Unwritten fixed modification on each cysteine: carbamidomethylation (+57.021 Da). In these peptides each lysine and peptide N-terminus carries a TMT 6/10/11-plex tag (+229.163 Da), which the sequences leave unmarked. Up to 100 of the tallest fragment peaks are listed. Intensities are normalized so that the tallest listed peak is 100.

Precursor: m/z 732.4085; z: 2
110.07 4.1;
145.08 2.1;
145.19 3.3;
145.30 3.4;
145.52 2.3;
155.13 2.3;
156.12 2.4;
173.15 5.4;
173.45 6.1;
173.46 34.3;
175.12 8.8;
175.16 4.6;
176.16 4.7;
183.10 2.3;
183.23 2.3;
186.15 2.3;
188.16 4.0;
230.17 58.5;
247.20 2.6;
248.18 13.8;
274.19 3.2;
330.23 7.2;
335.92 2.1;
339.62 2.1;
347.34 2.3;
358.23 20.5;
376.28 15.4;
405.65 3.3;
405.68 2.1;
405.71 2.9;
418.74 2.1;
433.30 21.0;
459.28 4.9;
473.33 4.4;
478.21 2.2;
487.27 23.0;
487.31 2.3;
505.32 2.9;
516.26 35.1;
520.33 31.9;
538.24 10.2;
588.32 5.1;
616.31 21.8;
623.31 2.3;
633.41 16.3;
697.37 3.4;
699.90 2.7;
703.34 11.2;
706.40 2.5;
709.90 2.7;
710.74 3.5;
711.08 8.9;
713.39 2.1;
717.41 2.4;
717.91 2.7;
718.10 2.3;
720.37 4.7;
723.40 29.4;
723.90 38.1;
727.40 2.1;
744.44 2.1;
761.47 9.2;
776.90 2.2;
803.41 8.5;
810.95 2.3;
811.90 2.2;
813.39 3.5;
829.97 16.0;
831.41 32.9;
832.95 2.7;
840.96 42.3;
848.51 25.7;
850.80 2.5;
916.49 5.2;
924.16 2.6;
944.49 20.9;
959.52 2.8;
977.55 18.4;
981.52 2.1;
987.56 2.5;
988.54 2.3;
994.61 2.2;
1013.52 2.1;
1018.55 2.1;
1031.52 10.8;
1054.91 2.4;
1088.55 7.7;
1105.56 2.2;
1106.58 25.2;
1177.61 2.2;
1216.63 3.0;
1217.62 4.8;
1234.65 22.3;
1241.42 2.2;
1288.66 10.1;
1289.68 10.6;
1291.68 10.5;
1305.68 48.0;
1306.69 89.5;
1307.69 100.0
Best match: QEESQISGK (near certain, 99%)
Mods: only the fixed ones; Formula: C56[13C]8H108N14[15N]2O22; Precursor mass error: -0.6 ppm; Protein match: Sperm surface protein Sp17 (SPA17, Q15506); Organism: Homo sapiens; Observed mass: 1462.802 Da
Fragment matches:
* 230.17 = tag ion
* 723.90 = prec-NH3++
* 831.41 = b5
* 520.33 = y3
* 723.40 = prec-H2O++
* 848.51 = y6
* 1106.58 = y8
* 487.27 = b2
* 616.31 = b3
* 433.30 = y2
* 944.49 = b6
* 358.23 = b1
* 977.55 = y7
* 633.41 = y4
* 376.28 = y1
* 703.34 = b4
* 1031.52 = b7
* 761.47 = y5
* 803.41 = a5
* 330.23 = a1
* 916.49 = a6
* 588.32 = a3
* 459.28 = a2
* 813.39 = b5-H2O
* 744.44 = y5-NH3
* 1013.52 = b7-H2O

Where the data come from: Sample from Homo sapiens. Recorded for this sample: material: sperm from semen; clinical group: normal. Enzymatic digestion was performed using trypsin. Spectra were recorded on Orbitrap Fusion using HCD fragmentation.